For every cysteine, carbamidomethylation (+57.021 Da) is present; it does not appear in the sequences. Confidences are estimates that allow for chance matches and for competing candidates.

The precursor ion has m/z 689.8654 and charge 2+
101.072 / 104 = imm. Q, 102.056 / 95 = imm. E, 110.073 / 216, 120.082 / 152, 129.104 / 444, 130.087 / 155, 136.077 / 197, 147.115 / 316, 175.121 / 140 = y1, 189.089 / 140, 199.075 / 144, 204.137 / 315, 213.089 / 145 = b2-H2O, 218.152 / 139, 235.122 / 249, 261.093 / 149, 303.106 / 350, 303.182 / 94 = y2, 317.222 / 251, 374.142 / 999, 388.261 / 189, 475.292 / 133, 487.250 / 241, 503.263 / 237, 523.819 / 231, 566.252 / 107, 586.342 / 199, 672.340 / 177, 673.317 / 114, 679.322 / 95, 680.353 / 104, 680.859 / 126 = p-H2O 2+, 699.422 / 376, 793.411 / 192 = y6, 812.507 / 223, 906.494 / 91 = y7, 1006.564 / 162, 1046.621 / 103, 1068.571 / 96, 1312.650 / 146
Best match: TEIELKNM(+15.99)TQR
Conf.: 0.50

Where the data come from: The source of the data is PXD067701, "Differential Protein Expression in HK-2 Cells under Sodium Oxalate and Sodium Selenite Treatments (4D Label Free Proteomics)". Sample origin: Homo sapiens. Sample details: strain: HK-2; material: cells. Proteins were proteolysed with trypsin. Fragmentation by HCD; spectra measured on Q Exactive.